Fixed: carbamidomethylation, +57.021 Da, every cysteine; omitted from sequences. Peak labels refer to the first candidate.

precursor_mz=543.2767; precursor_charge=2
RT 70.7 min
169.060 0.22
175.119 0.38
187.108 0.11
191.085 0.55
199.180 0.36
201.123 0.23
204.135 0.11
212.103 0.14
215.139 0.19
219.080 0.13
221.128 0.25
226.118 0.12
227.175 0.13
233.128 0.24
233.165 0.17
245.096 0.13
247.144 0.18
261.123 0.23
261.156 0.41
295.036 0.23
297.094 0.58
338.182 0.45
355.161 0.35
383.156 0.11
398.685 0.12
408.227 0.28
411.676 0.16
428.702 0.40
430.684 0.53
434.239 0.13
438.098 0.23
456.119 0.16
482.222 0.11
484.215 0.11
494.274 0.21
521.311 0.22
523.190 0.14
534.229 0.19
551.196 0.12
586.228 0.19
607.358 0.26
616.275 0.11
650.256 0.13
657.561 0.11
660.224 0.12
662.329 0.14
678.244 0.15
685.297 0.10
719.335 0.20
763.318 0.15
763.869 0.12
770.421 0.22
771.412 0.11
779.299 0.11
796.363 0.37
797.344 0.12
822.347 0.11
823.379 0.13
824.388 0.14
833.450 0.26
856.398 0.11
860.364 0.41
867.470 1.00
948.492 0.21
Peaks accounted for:
| m/z | ion |
|---|---|
| 867.470 | y7 |
| 191.085 | a2 |
| 175.119 | y1 |
| 607.358 | y5 |
| 770.421 | y6 |
| 494.274 | y4 |
| 434.239 | y7(2+) |
| 219.080 | b2 |
Best candidate: M[Oxidation]APYIYGVR, probability 99%
Elemental formula: C50H76N12O13S
Explained intensity: 20%
Cleavages seen: 5 of 8
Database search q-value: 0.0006
From protein: Small ribosomal subunit protein uS2 (rpsB, O67809)
Residues: 27-35
Species: Aquifex aeolicus
Observed mass: 1084.539 Da

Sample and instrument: Taxon: Aquifex aeolicus. Enzymatic digestion was performed using trypsin. How were the spectra acquired? On Q Exactive, using HCD.